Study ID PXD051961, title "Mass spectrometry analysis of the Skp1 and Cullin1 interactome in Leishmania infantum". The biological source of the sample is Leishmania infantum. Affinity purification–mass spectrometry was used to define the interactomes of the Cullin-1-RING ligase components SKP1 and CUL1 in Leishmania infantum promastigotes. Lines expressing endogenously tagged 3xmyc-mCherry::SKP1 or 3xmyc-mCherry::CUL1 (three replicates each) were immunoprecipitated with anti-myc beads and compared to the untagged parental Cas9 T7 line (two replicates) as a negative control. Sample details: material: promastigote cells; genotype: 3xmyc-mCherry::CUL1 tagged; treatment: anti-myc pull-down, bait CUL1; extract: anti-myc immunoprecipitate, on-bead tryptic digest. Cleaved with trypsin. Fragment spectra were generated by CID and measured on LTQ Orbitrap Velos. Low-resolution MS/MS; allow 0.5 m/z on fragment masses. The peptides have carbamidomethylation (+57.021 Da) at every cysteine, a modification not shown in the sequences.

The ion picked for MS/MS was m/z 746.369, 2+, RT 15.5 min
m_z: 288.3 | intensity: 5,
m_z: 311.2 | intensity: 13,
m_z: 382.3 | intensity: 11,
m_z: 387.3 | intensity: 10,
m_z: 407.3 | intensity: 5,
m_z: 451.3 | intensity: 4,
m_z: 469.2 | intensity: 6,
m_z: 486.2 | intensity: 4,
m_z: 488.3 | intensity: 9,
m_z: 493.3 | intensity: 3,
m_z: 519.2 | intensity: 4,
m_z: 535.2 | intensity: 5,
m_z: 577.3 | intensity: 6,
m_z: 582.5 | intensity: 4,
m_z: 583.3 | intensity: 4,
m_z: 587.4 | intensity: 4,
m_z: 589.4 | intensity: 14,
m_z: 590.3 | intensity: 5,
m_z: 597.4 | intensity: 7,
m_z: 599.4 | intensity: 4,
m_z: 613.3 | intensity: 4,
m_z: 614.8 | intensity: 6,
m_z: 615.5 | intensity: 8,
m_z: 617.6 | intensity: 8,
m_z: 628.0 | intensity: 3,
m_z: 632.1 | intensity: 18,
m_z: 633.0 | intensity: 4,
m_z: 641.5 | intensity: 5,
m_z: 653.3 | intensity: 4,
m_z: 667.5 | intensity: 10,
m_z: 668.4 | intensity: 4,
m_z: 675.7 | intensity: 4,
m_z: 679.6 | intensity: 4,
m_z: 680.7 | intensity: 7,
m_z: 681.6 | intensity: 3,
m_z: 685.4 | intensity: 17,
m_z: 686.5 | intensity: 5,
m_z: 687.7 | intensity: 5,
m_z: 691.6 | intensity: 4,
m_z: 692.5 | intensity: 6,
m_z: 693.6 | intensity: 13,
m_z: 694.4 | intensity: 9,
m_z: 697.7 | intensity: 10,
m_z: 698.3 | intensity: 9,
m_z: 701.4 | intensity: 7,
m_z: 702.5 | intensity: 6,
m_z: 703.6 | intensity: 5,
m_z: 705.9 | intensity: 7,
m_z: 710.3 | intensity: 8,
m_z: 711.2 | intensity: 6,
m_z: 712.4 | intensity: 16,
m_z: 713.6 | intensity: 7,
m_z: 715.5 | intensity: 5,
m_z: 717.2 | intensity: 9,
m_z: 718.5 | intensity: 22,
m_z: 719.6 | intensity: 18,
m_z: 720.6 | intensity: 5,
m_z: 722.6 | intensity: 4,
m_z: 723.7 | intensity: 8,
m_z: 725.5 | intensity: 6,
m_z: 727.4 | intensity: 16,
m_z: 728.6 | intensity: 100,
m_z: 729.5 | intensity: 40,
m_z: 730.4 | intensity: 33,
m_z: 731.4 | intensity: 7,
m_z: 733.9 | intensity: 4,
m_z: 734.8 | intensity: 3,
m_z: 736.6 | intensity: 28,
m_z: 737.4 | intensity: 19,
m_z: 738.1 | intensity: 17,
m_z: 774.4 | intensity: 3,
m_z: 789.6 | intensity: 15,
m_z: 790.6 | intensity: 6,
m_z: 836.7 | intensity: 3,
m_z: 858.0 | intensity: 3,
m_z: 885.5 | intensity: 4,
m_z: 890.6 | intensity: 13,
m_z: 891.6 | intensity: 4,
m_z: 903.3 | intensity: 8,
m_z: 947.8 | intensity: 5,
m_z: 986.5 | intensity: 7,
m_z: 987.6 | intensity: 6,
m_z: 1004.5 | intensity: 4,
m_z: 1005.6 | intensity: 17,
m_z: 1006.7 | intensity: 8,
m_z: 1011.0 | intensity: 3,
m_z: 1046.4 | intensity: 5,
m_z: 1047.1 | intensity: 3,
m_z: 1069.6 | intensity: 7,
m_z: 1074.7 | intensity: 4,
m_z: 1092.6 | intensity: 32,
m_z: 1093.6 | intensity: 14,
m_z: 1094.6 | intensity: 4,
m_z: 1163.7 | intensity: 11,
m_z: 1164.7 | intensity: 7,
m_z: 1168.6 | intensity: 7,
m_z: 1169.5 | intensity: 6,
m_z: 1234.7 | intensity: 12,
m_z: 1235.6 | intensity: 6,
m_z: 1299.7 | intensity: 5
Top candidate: EQAASDTAETTVLR
Estimated probability: 0.99
Elemental formula: C60H102N18O26
Intensity explained: 31%
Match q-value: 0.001
Species: Leishmania infantum
Neutral mass: 1490.723 Da
Stretches of unproven order: E1-Q2, L13-R14
Identified fragments: 1092.6 y10 | 718.5 y6 | 1005.6 y9 | 685.4 b7-H2O | 789.6 y7 | 1093.6 y10 isotope | 589.4 y5 | 311.2 b3-H2O | 890.6 y8 | 1234.7 y12 | 382.3 b4-H2O | 1163.7 y11 | 387.3 y3 | 488.3 y4 | 903.3 b9 | 1006.7 y9 isotope | 1164.7 y11 isotope | 986.5 b10-H2O | 1235.6 y12 isotope | 790.6 y7 isotope | 469.2 b5-H2O | 590.3 y5 isotope | 288.3 y2 | 1299.7 b13-H2O | 1074.7 y10-H2O | 885.5 b9-H2O | 891.6 y8 isotope | 1004.5 b10 | 774.4 b8